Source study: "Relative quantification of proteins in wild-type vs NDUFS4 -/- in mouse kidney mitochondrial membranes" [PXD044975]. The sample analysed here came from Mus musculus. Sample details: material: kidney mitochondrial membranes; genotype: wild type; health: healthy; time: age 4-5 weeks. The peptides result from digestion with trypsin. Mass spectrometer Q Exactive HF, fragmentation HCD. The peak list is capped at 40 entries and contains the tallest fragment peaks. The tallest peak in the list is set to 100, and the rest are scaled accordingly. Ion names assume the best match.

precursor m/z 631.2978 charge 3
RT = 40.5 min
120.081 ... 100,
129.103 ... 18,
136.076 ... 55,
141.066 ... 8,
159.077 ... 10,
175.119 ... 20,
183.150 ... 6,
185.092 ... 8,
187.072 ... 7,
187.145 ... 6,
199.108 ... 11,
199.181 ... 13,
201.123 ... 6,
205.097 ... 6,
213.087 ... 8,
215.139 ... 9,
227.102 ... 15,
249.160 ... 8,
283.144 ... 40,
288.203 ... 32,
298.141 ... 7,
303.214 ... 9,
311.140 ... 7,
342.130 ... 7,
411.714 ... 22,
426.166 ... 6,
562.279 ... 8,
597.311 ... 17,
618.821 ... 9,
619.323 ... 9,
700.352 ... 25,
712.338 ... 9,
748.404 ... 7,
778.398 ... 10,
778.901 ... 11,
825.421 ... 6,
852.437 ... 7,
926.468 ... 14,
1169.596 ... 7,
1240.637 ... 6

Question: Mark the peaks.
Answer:
Imm-F 120.08
Imm-Y 136.08
y1 175.12
internal-DP-CO 185.09
internal-TL-CO 187.15
internal-PE-CO 199.11
internal-VT 201.12
internal-DP 213.09
internal-TL 215.14
internal-PE 227.10
a2 283.14
y2 288.20
internal-PEA 298.14
b2 311.14
internal-DPE 342.13
b3 426.17
y5 597.31
y6 712.34
y7 825.42
y8 926.47
y11 1169.60
y12 1240.64

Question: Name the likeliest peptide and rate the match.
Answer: FYDPEAGSVTLDGHDLR - 0.99